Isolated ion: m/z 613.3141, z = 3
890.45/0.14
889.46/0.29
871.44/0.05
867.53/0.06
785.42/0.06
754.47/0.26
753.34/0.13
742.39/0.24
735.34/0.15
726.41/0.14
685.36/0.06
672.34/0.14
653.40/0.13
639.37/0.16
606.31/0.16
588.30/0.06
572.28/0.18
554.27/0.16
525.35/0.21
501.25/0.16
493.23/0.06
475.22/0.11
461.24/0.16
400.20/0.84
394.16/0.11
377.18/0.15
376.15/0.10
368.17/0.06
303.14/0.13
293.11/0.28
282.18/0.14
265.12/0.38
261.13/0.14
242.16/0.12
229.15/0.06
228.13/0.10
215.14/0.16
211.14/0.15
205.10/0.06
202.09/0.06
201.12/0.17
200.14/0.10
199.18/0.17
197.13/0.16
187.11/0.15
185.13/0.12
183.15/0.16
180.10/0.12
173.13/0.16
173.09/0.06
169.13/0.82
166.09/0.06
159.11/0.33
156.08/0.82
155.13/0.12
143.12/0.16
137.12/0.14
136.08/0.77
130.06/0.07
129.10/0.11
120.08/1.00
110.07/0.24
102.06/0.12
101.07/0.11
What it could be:
#1 YETVIM[Oxidation]PVFGIATPFH, probability 99%
Modifications: oxidation on M6
Elemental formula: C88H128N18O23S
Calculated monoisotopic mass: 1836.9120 Da
Cleavages seen: 13 of 15
Source protein: FACT complex subunit SPT16 (SUPT16H, Q9Y5B9)
Position in protein: 535-550
Taxon: Homo sapiens
Measured neutral mass: 1836.920 Da
What each peak is:
890.45/0.14 unassigned
889.46/0.29 y8
871.44/0.05 y8-18
867.53/0.06 unassigned
785.42/0.06 unassigned
754.47/0.26 unassigned
753.34/0.13 b6
742.39/0.24 y7
735.34/0.15 b6-18
726.41/0.14 unassigned
685.36/0.06 y6
672.34/0.14 unassigned
653.40/0.13 unassigned
639.37/0.16 unassigned
606.31/0.16 b5
588.30/0.06 b5-18
572.28/0.18 y5
554.27/0.16 y5-18
525.35/0.21 unassigned
501.25/0.16 y4
493.23/0.06 b4
475.22/0.11 b4-18
461.24/0.16 internal TVIM[Oxidation]
400.20/0.84 y3
394.16/0.11 b3
377.18/0.15 unassigned
376.15/0.10 b3-18
368.17/0.06 unassigned
303.14/0.13 y2
293.11/0.28 b2
282.18/0.14 unassigned
265.12/0.38 a2
261.13/0.14 internal IM[Oxidation]
242.16/0.12 unassigned
229.15/0.06 unassigned
228.13/0.10 unassigned
215.14/0.16 unassigned
211.14/0.15 unassigned
205.10/0.06 internal FG
202.09/0.06 unassigned
201.12/0.17 internal TV
200.14/0.10 unassigned
199.18/0.17 unassigned
197.13/0.16 internal PV
187.11/0.15 unassigned
185.13/0.12 internal IA
183.15/0.16 unassigned
180.10/0.12 unassigned
173.13/0.16 internal TV-28
173.09/0.06 internal AT
169.13/0.82 internal PV-28
166.09/0.06 unassigned
159.11/0.33 unassigned
156.08/0.82 y1
155.13/0.12 unassigned
143.12/0.16 unassigned
137.12/0.14 unassigned
136.08/0.77 immonium Y
130.06/0.07 unassigned
129.10/0.11 unassigned
120.08/1.00 immonium F
110.07/0.24 immonium H
102.06/0.12 immonium E
101.07/0.11 unassigned

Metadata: Species of origin: Homo sapiens. The sample: material: formalin-fixed paraffin-embedded tumor tissue; clinical group: diffuse large B-cell lymphoma; mixed: patient tumor and super-SILAC cell line standard; extract: tryptic peptides, strong anion exchange fractionation. Which fragmentation method? HCD.